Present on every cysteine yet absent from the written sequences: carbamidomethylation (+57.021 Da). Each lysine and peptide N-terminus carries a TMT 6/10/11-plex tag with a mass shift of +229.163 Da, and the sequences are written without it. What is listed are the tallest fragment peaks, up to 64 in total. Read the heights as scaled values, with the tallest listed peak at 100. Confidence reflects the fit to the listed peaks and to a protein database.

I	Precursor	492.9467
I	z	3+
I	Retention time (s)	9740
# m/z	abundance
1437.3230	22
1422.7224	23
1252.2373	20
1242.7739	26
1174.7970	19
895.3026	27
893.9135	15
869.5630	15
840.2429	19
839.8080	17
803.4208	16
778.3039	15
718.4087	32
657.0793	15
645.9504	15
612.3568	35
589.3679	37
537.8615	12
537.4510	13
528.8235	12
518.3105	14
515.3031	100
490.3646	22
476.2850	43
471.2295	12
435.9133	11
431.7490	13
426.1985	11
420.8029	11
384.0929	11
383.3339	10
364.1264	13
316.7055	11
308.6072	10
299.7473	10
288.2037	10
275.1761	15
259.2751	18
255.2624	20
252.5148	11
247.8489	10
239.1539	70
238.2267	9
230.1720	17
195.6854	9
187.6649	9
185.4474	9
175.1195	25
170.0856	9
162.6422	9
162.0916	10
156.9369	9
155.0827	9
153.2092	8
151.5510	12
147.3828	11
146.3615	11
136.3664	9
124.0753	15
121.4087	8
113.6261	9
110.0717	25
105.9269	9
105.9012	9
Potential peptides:
- IGDPFEISTLR, high, 99%
Mods: only the fixed ones
Monoisotopic mass: 1475.8187 Da
Error: -0.3 ppm
Share of listed intensity explained: 27%
Order taken from the database: I1-D3, S8-T9
Ion assignments:
* 175.1195 = y1+
* 230.1720 = cleaved tag
* 288.2037 = y2+
* 476.2850 = y4+
* 515.3031 = b3+
* 589.3679 = y5+
* 612.3568 = b4+
* 718.4087 = y6+

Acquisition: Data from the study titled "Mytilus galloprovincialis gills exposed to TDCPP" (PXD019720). Taxon: Mytilus galloprovincialis. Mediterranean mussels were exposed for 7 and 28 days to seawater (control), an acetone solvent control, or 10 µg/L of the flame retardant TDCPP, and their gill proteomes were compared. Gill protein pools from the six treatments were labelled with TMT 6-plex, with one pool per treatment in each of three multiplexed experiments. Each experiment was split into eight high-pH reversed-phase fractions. Recorded for this sample: run type: fraction series; material: gills; mixed conditions: control, solvent control (acetone) and TDCPP 10 µg/L at 7 and 28 days; extract: high pH reversed-phase peptide fraction; fraction: fraction 5. Protease: trypsin. Instrument | LTQ Orbitrap Elite.